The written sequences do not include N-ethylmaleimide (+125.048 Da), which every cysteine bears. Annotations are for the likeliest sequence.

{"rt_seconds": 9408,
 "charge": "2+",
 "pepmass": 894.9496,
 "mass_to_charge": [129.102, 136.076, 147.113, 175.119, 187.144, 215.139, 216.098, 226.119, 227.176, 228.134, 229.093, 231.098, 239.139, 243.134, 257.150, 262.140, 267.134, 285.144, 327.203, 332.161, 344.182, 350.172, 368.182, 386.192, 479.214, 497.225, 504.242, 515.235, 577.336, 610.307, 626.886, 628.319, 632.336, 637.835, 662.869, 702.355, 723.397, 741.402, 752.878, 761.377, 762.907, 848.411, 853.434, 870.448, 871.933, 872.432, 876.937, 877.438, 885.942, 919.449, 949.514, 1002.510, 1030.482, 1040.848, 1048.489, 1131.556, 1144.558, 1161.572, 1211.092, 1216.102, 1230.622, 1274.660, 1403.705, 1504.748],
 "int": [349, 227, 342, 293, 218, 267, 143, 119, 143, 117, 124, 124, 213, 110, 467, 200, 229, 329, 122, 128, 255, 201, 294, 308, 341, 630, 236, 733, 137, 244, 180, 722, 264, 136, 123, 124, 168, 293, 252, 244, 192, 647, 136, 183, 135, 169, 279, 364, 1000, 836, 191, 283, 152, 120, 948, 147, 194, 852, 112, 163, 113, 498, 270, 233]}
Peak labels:
y1	147.113
y2	262.140
y4	504.242
y5	632.336
y6	761.377
y7	848.411
y8	919.449
y9	1048.489
y10	1161.572
y11	1274.660
y11(2+)	637.835
y12	1403.705
y12(2+)	702.355
y13	1504.748
y13(2+)	752.878
b2	285.144
b3	386.192
b4	515.235
b5	628.319
b6	741.402
b7	870.448
y1-H2O	129.102
y9-H2O	1030.482
y10-NH3	1144.558
b2-H2O	267.134
b3-H2O	368.182
b4-H2O	497.225
b5-H2O	610.307
b6-H2O	723.397
a2	257.150
p-H2O(2+)	885.942
int(LT-CO)	187.144
int(LT)	215.139
int(LL)	227.176
int(TE)	231.098
int(EL)	243.134
int(LTE)	344.182
Candidate: (ac)-ELTELLEASEKNQDK
Estimated confidence: 80%
Measured neutral mass: 1787.885 Da

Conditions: Sample from Drosophila melanogaster. Recorded for this sample: strain: S2R+; material: cells; genotype: control knockdown (lacZ dsRNA). Digest: trypsin. Fragmentation by HCD; spectra measured on Q Exactive Plus.